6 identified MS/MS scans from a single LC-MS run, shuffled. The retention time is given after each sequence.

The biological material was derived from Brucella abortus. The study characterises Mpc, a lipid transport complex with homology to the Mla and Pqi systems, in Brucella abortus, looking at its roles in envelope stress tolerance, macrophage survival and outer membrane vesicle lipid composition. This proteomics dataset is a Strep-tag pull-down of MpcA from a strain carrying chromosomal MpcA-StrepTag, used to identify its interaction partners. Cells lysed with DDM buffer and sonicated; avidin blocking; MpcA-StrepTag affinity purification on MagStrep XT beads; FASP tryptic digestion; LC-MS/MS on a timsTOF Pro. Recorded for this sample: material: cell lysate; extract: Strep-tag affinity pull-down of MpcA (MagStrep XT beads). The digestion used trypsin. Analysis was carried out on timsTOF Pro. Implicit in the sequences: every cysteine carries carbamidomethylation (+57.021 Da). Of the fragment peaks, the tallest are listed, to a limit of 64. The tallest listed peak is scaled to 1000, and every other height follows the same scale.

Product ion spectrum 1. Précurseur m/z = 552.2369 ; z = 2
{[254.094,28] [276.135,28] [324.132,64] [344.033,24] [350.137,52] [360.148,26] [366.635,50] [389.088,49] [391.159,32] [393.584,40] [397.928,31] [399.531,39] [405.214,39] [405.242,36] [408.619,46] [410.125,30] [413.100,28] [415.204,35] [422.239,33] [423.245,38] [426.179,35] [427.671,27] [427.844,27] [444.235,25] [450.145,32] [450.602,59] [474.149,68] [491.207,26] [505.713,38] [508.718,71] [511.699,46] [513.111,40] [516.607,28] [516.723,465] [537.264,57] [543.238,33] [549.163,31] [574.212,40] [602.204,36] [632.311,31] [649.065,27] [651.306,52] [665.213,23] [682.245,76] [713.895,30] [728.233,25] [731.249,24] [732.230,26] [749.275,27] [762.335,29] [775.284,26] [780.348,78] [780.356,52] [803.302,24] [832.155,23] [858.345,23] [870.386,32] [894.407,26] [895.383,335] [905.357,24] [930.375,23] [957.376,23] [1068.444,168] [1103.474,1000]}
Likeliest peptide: AHDENN(+0.98)QFK, 90%
Marked peaks: 422.24 y3, 537.26 y4, 651.31 y5, 780.36 y6, 895.38 y7, 516.72 y8 2+, 324.13 b3, 682.25 b6, 957.38 b8, 405.21 y3-NH3, 762.34 y6-H2O, 665.21 b6-NH3, 543.24 precursor-H2O 2+, 1103.47 precursor, 474.15 int(DENN(+0.98))
RT: 6.2 min

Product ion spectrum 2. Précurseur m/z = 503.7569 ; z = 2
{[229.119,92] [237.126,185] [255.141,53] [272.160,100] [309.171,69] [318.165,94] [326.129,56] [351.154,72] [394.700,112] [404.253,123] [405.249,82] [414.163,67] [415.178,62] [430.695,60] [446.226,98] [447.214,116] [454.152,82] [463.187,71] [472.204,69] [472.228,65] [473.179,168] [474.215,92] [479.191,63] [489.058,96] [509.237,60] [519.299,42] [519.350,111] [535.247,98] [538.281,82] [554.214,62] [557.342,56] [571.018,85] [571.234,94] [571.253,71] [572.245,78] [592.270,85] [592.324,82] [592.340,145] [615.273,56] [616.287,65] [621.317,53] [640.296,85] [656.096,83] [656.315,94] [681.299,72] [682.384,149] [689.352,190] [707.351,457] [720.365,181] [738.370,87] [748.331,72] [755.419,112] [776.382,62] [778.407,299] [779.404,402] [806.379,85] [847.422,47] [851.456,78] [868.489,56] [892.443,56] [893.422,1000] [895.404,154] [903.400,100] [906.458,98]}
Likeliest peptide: LN(+0.98)ADSTVASK, 98%
Marked peaks: 404.25 y4, 592.32 y6, 707.35 y7, 778.41 y8, 893.42 y9, 447.21 y9 2+, 229.12 b2, 415.18 b4, 689.35 y7-H2O, 272.16 a3
RT: 12.2 min

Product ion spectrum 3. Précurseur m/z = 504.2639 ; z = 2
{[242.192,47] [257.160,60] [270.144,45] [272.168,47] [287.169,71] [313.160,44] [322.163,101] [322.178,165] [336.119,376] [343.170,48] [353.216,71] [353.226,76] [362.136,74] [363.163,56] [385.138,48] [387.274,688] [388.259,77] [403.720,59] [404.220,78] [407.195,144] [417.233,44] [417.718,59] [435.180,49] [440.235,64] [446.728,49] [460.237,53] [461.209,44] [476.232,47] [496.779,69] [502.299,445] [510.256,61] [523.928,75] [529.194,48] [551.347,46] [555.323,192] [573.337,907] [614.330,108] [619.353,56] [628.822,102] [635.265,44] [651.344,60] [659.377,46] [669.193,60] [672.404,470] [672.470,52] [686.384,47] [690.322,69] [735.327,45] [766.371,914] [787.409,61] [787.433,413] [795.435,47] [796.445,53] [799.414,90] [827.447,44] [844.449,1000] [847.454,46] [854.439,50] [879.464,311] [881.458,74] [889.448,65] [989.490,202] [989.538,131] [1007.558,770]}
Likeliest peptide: YGDVAN(+0.98)LVR, 98%
Marked peaks: 387.27 y3, 502.30 y4, 573.34 y5, 287.17 y5 2+, 672.40 y6, 787.43 y7, 844.45 y8, 336.12 b3, 435.18 b4, 257.16 y2-NH3, 407.20 a4
RT: 24.8 min

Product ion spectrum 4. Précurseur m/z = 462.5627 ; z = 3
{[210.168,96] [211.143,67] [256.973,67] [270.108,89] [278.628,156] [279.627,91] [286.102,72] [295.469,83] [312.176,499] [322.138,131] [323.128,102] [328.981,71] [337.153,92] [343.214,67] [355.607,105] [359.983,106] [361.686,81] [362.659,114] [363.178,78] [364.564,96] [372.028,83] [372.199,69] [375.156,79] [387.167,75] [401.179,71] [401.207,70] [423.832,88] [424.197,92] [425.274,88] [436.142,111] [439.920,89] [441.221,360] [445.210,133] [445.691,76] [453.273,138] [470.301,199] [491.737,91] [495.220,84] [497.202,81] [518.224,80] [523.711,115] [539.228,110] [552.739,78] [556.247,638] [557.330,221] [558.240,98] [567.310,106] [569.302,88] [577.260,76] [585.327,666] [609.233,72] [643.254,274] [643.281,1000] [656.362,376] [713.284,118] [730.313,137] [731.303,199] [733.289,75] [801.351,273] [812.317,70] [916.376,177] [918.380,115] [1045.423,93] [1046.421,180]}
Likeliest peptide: KVLEDASSN(+0.98)EHR, 99%
Marked peaks: 312.18 y2, 441.22 y3, 556.25 y4, 278.63 y4 2+, 643.28 y5, 730.31 y6, 801.35 y7, 401.18 y7 2+, 916.38 y8, 1045.42 y9, 470.30 b4, 585.33 b5, 656.36 b6, 372.20 b7 2+, 424.20 y3-NH3, 539.23 y4-NH3, 713.28 y6-NH3, 211.14 b2-NH3, 453.27 b4-NH3, 567.31 b5-H2O, 557.33 a5
RT: 8.7 min

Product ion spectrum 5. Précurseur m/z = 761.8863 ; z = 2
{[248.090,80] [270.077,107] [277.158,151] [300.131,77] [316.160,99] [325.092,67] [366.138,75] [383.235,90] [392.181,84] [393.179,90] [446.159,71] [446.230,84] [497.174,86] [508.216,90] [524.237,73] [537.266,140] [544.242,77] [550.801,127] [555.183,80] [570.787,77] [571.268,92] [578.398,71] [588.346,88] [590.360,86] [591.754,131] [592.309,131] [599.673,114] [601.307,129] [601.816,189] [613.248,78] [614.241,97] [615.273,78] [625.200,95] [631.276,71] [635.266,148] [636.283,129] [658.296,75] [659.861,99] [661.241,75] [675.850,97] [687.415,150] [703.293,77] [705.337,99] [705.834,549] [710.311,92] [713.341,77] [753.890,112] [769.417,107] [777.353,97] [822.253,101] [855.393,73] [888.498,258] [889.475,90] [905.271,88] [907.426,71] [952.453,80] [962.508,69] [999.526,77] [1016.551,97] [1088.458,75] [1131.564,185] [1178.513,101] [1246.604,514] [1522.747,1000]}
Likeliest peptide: IYDN(+0.98)QSNVNLSVR, 85%
Marked peaks: 588.35 y5, 687.42 y6, 888.50 y8, 1016.55 y9, 1131.56 y10, 1246.60 y11, 705.34 y12 2+, 277.16 b2, 392.18 b3, 635.27 b5, 999.53 y9-NH3, 1522.75 precursor
RT: 27.3 min

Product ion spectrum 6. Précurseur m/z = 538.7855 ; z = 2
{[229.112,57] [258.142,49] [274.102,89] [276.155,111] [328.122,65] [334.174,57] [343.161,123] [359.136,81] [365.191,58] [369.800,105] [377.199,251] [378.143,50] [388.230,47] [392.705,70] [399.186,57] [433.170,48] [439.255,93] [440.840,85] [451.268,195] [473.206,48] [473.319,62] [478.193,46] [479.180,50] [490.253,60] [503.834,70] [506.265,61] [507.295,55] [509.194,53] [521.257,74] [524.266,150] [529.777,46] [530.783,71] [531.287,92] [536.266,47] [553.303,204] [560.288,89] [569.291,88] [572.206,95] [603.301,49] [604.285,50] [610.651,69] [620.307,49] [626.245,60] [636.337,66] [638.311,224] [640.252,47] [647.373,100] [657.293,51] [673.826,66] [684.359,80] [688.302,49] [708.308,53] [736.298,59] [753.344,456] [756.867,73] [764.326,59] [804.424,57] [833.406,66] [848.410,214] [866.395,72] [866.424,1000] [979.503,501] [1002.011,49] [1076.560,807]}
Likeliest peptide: PLIDNFTEK, 99%
Marked peaks: 276.16 y2, 377.20 y3, 524.27 y4, 638.31 y5, 753.34 y6, 866.42 y7, 979.50 y8, 490.25 y8 2+, 439.26 b4, 553.30 b5, 258.14 y2-H2O, 506.27 y4-H2O, 620.31 y5-H2O, 848.41 y7-H2O, 536.27 b5-NH3, 529.78 precursor-H2O 2+, 1076.56 precursor, 343.16 int(IDN), 478.19 int(DNFT)
RT: 30.8 min